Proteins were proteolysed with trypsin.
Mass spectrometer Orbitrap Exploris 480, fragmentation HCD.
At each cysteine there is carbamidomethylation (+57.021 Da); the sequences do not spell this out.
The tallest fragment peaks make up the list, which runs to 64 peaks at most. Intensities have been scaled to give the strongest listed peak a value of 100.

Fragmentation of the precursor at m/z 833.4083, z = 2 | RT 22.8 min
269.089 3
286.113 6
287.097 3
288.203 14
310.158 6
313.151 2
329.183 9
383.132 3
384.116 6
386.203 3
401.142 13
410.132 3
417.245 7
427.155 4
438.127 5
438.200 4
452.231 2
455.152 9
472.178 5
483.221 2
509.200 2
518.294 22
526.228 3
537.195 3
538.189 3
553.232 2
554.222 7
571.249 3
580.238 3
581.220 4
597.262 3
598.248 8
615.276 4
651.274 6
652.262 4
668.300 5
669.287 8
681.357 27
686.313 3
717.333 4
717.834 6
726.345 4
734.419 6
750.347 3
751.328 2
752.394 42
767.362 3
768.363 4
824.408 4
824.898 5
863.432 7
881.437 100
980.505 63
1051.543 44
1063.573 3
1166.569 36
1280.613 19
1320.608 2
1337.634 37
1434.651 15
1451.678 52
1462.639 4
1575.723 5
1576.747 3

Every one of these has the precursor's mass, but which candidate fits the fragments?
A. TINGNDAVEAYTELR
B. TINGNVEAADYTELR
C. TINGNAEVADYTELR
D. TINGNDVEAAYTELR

Choice A, TINGNDAVEAYTELR.

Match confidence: 0.99
Peaks accounted for: 286.113 -> internal NGN | 287.097 -> internal GND | 288.203 -> y2 | 329.183 -> b3 | 386.203 -> b4 | 401.142 -> internal NGND | 417.245 -> y3 | 483.221 -> b5-NH3 | 518.294 -> y4 | 597.262 -> b6-H2O | 598.248 -> b6-NH3 | 615.276 -> b6 | 668.300 -> b7-H2O | 669.287 -> b7-NH3 | 681.357 -> y5 | 686.313 -> b7 | 717.333 -> y13-H2O^2 | 717.834 -> y13-NH3^2 | 726.345 -> y13^2 | 752.394 -> y6 | 767.362 -> b8-H2O | 824.408 -> p-H2O^2 | 824.898 -> p-NH3^2 | 863.432 -> y7-H2O | 881.437 -> y7 | 980.505 -> y8 | 1051.543 -> y9 | 1166.569 -> y10 | 1280.613 -> y11 | 1320.608 -> y12-NH3 | 1337.634 -> y12 | 1434.651 -> y13-NH3 | 1451.678 -> y13